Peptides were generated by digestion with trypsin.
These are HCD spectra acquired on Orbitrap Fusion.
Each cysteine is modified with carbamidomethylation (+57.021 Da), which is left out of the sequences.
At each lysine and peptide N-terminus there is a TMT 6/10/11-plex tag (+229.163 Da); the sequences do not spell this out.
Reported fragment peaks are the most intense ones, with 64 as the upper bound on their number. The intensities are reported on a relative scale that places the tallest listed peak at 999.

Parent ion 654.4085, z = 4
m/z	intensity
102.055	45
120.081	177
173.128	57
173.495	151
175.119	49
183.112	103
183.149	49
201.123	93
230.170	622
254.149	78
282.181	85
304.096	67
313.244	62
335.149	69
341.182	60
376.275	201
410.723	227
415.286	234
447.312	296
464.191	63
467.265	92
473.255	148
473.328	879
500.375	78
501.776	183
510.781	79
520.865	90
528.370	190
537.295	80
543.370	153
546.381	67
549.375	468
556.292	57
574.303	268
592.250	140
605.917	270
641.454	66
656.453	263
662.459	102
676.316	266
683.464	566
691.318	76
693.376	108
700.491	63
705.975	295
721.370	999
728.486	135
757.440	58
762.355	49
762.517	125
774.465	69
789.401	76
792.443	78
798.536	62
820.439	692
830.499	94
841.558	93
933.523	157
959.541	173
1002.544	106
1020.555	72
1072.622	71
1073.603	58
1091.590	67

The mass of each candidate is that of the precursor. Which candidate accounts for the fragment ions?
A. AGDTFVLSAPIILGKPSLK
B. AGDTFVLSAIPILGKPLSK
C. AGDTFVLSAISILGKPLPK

Final answer: C, AGDTFVLSAISILGKPLPK.

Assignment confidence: almost certain, 99%
Matched peaks:
120.081,immonium F
173.128,int. LS-CO
183.112,int. LS-H2O
201.123,int. LS
230.170,intact tag
376.275,y1
415.286,int. GK
473.255,b3
473.328,y2
520.865,y5(2+)
528.370,int. LGK
549.375,y6(2+)
556.292,b4-H2O
574.303,b4
605.917,y7(2+)
641.454,int. ILGK
662.459,y8(2+)
683.464,y4
693.376,a5
705.975,y9(2+)
721.370,b5
762.517,y10(2+)
792.443,a6
820.439,b6
841.558,y12(2+)
933.523,b7
1002.544,b8-H2O
1020.555,b8
1091.590,b9